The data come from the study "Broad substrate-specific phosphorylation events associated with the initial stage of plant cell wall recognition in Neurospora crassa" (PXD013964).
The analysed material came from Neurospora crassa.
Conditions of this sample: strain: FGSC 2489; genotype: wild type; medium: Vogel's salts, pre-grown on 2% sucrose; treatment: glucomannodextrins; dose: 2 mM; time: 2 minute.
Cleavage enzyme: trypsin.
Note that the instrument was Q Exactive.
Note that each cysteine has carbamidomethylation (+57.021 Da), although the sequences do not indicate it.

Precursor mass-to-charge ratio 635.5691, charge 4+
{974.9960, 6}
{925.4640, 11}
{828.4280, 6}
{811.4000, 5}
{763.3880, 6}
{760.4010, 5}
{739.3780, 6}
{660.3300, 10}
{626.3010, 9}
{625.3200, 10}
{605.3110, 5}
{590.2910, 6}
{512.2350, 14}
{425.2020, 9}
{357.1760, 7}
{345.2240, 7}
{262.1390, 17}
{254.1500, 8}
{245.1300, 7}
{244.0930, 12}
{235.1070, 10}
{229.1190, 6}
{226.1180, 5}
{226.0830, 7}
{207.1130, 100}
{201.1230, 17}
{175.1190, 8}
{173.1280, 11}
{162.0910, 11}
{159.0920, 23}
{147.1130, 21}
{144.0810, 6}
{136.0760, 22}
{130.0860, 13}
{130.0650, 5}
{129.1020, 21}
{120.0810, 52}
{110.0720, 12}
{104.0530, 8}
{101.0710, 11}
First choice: SFQDIVGHYSRPDLLWLSYDK (0.99)
Mass error: -2.8 ppm
Bond coverage: 10 of 20
From protein: Arylacetonitrilase (B23G1.100, V5IPE4)
Organism: Neurospora crassa
Stretches of unproven order: S1-F2, Q3-I5, G7-H8, Y9-L15
Assigned peaks:
101.0710  imm(Q)
110.0720  imm(H)
120.0810  imm(F)
129.1020  y1-H2O
130.0860  y1-NH3
136.0760  imm(Y)
147.1130  y1
159.0920  imm(W)
173.1280  int LS-CO
201.1230  int LS
207.1130  a2
229.1190  int DI
235.1070  b2
244.0930  int QD
262.1390  y2
357.1760  int QDI
425.2020  y3
512.2350  y4
625.3200  y5
811.4000  y6
828.4280  y13++
925.4640  y15++
974.9960  y16++